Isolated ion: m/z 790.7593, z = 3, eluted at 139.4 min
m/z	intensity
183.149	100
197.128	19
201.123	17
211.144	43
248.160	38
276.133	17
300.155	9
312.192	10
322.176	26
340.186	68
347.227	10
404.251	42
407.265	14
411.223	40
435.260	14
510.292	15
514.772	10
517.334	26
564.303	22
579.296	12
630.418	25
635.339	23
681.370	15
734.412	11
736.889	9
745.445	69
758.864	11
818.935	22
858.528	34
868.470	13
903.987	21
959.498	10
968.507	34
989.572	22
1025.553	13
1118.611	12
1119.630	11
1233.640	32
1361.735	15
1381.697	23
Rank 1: (pyro)-QIPIEAVFQKDEMIDIIGVTK
P(correct): 99%
Modified residues: cyclisation to pyroglutamate on the N-terminus; Calculated monoisotopic mass: 2369.2552 Da; Error: +0.4 ppm; Backbone bonds with an ion: 16 of 20; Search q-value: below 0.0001; Neutral mass: 2369.256 Da
Peak labels: int IP-28 = 183.15; y7 = 745.45; int PIE = 340.19; int IP = 211.14; y4 = 404.25; int PIEA = 411.22; y2 = 248.16; y17^2 = 968.51; y8 = 858.53; y11 = 1233.64; y5 = 517.33; b3 = 322.18; y6 = 630.42; b6 = 635.34; b12 = 1381.70; b5 = 564.30; y14^2 = 818.94; y9 = 989.57; y16^2 = 903.99; a2 = 197.13; int FQ = 276.13; int VT = 201.12; y12^2 = 681.37; int PIEAV = 510.29; y12 = 1361.74; b4 = 435.26; a4 = 407.27; y15^2 = 868.47; y10 = 1118.61; b7 = 734.41; y17-18^2 = 959.50; y3 = 347.23; int EAV = 300.16; y13-17^2 = 736.89

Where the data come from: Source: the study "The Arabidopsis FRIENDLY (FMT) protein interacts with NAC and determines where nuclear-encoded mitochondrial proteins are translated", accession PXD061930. Sample species: Arabidopsis thaliana. Sample details: material: seedlings; time: 8 days growth, 6 h biotin labelling; medium: liquid medium; extract: streptavidin-purified biotinylated proteins, on-bead trypsin digest. The protease used was trypsin. Run on Q Exactive Plus.